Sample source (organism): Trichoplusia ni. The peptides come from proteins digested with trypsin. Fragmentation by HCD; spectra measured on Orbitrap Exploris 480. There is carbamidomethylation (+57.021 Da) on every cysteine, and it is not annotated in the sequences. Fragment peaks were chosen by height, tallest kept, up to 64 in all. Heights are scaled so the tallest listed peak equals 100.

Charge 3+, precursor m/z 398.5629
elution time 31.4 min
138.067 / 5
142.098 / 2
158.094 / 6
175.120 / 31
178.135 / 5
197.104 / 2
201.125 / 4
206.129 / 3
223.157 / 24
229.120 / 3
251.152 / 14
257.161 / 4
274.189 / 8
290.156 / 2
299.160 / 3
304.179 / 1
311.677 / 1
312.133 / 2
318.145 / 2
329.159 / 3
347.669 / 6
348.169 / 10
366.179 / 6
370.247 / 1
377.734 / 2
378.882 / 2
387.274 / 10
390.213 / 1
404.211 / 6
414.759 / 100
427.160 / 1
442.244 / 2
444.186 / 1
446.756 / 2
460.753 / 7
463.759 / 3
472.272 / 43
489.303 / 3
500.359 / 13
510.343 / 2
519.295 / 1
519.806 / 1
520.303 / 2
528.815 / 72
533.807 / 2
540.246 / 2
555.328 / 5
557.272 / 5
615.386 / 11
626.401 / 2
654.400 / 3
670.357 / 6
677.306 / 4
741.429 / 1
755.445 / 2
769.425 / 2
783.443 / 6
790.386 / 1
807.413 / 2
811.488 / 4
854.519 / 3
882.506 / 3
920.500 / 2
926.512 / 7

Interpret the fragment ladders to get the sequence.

Precursor: m/z 398.5629; charge: 3+; neutral mass: 1192.667 Da.

From a start of water plus a proton (19.018), the y ions read from the C-terminal end:
y1 175.120: +156.102 = R
y2 274.189: +99.069 = V
y3 387.274: +113.085 = L/I
y4 500.359: +113.085 = L/I
y5 615.386: +115.027 = D
How far from the last y ion to MH+? 578.29 = a gap that this step does not resolve

b ions read from the N-terminal end; the starting point is a proton (1.007):
b2 251.152: +250.145 = perhaps H + L/I (order unknown)
b3 366.179: +115.027 = D
b 807.413: +441.234 = a gap that this step does not resolve
b 920.500: +113.087 = L/I
From the final b ion to the whole peptide (MH+ minus water): 255.16 = perhaps R + V (order unknown)

Between the cleavages of b 366.179 and y 615.386, by the precursor mass: 213.12 = perhaps G + R, or N + V (order unknown)

These singly charged ions give only part of the sequence: <gap 250.145>D<gap 213.12>DLLVR. Any L could be I.

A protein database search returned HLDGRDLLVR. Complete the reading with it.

250.145 Da is HL, whose residues add up to 250.143.
213.12 Da is GR, whose residues add up to 213.123.
Calculated mass 1192.668 Da; observed 1192.667 Da.

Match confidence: very high
Labelled peaks:
- 158.094: y1-NH3
- 175.120: y1
- 201.125: internal LD-CO
- 223.157: a2
- 229.120: internal LD
- 251.152: b2
- 257.161: y2-NH3
- 274.189: y2
- 290.156: b5++
- 329.159: internal DGR
- 347.669: b6++
- 348.169: b3-H2O
- 366.179: b3
- 370.247: y3-NH3
- 377.734: y6-NH3++
- 387.274: y3
- 404.211: b7++
- 414.759: y7++
- 442.244: internal LDGR
- 444.186: internal DGRD
- 460.753: b8++
- 463.759: y8-NH3++
- 472.272: y8++
- 500.359: y4
- 519.806: y9-H2O++
- 520.303: y9-NH3++
- 528.815: y9++
- 615.386: y5
- 677.306: b6-NH3
- 790.386: b7-NH3
- 807.413: b7
- 811.488: y7-NH3
- 920.500: b8
- 926.512: y8-NH3